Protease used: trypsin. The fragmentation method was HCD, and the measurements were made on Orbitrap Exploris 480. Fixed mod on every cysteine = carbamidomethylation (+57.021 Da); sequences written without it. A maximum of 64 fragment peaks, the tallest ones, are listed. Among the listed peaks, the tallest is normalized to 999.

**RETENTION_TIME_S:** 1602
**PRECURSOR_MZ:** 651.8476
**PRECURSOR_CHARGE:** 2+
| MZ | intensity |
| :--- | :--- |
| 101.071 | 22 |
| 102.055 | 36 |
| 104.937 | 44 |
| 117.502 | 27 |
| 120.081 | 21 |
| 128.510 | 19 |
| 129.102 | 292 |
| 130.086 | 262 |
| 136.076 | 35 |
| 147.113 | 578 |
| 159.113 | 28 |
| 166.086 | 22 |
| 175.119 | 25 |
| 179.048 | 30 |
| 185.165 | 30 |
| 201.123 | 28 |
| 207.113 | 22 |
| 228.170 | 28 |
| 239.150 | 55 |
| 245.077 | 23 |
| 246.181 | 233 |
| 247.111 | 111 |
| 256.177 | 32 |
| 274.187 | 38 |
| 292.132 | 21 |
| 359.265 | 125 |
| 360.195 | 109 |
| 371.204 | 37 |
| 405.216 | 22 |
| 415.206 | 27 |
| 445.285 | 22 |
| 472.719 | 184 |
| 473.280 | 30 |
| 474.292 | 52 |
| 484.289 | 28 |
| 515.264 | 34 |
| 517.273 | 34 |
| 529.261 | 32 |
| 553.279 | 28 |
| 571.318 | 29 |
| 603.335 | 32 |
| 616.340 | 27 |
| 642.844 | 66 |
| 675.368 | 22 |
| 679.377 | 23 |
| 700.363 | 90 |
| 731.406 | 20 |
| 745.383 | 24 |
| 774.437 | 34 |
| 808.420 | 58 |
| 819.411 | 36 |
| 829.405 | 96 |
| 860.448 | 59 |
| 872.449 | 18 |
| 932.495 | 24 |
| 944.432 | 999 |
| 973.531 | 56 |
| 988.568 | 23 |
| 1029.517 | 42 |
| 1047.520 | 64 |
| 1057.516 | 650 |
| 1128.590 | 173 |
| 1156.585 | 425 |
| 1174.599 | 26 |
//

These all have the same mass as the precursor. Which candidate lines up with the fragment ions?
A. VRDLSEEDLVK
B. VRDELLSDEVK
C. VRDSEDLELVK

A
Matched b and y ions stand at 20 for A, 9 for B and 12 for C.

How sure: 0.99
Peak assignments: 944.43 (b8), 1057.52 (b9), 147.11 (y1), 1156.59 (b10), 129.10 (y1-H2O), 130.09 (y1-NH3), 246.18 (y2), 472.72 (b8²⁺), 1128.59 (a10), 359.27 (y3), 829.41 (b7), 700.36 (b6), 642.84 (prec-H2O²⁺), 1047.52 (y9), 239.15 (b2-NH3), 474.29 (y4), 1029.52 (y9-H2O), 371.20 (b3), 102.06 (immonium E), 819.41 (y7), 515.26 (y9-H2O²⁺), 603.34 (y5), 256.18 (b2), 529.26 (b9²⁺), 571.32 (b5), 228.17 (y2-H2O), 484.29 (b4), 201.12 (internal LS), 415.21 (b7²⁺), 932.50 (y8), 245.08 (internal ED)